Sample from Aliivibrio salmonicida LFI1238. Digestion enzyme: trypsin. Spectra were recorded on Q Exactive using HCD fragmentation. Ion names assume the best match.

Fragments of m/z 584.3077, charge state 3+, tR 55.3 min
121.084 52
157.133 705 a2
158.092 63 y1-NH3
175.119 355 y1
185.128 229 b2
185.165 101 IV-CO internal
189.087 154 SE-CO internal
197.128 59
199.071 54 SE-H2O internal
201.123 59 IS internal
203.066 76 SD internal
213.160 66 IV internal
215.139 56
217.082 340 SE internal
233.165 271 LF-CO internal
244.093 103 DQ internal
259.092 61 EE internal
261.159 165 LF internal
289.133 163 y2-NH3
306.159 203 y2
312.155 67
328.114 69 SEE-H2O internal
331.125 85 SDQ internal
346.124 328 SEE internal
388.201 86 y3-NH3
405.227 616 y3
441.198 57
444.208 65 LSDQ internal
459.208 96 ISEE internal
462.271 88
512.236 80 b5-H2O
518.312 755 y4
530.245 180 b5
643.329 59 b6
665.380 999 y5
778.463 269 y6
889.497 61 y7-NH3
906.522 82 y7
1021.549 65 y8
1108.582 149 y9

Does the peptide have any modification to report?
None to report.

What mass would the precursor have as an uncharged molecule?
Mass (neutral) 1749.901 Da, computed as (m/z − 1.00728) × 3.

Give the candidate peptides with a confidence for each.
AISEELSDQLFIVMR
Estimated confidence: secure

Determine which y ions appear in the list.
y1, y2, y3, y4, y5, y6, y7, y8 and y9.

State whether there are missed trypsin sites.
There are none.

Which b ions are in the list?
b2, b5 and b6.

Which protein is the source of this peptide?
Phospho-2-dehydro-3-deoxyheptonate aldolase (aroF, B6EGC3), residues 79 to 93.